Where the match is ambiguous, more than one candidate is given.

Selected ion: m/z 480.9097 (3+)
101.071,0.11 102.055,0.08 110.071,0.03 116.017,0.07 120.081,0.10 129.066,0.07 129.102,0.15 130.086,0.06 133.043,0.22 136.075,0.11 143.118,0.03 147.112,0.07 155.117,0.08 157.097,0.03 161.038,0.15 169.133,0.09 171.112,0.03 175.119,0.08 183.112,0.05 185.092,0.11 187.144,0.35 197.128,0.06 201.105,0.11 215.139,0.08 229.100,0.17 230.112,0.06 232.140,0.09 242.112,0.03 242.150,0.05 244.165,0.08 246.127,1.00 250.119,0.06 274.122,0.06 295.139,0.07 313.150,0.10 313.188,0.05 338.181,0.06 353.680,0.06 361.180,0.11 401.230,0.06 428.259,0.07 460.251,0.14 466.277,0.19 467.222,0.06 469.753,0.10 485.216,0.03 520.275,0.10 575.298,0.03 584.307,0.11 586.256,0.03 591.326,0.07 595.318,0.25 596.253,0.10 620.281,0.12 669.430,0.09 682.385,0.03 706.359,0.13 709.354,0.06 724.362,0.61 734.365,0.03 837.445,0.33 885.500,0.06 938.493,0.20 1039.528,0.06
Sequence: C(cam)IGATTLEEYRK - confident
Modifications: carbamidomethylation on C1; Chemical formula: C61H101N17O21S; Precursor mass error: -0.4 ppm; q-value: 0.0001; Residues whose order the peaks leave open: C1-I2, G3-A4, Y10-R11
Explained peaks:
GA-28 internal: 101.07
imm E: 102.06
GA internal: 129.07
y1-18: 129.10
y1-17: 130.09
a1: 133.04
imm Y: 136.08
IG-28 internal: 143.12
y1: 147.11
IG internal: 171.11
TL-28 internal: 187.14
TL-18 internal: 197.13
TL internal: 215.14
GAT internal: 230.11
IGA internal: 242.15
a2: 246.13
b2: 274.12
y5-18^2: 353.68
y3: 466.28
y7^2: 469.75
b5-18: 485.22
y8^2: 520.28
y10-18^2: 575.30
y10^2: 584.31
y4: 595.32
y5: 724.36
y6: 837.45
y7: 938.49

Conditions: The sample was digested using trypsin. Instrument = Q Exactive.